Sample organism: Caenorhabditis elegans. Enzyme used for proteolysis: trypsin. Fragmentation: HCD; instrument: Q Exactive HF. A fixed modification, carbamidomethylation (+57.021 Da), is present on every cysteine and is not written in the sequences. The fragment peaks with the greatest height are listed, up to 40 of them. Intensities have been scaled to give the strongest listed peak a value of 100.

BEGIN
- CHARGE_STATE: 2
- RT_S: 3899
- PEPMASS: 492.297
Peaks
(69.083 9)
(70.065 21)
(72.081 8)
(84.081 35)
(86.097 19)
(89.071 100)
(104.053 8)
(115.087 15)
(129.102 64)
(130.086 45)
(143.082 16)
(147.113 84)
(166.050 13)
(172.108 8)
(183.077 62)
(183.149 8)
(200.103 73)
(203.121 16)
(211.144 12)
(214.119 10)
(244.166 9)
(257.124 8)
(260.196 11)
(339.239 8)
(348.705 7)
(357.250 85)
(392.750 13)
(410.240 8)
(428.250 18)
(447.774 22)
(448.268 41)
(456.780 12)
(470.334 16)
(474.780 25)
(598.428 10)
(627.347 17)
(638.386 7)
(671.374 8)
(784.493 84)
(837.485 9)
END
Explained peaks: {"147.113": "y1", "260.196": "y2", "357.250": "y3", "470.334": "y4", "598.428": "y5", "784.493": "y7", "392.750": "y7^2", "456.780": "y8^2", "200.103": "b2", "257.124": "b3", "627.347": "b6", "837.485": "b8", "129.102": "y1-H2O", "130.086": "y1-NH3", "339.239": "y3-H2O", "447.774": "y8-H2O^2", "448.268": "y8-NH3^2", "183.077": "b2-NH3", "410.240": "b8-H2O^2", "172.108": "a2", "183.149": "internal-LP-CO", "211.144": "internal-LP", "428.250": "internal-GEKL", "70.065": "imm. P", "84.081": "imm. K-NH3", "86.097": "imm. L/I"}
Top candidate: AQGEKLPLK
Probability correct: 0.99
Share of listed intensity explained: 76%; Bond coverage: 8 of 8; Species: Caenorhabditis elegans; Peptide ends: one end was not made by the enzyme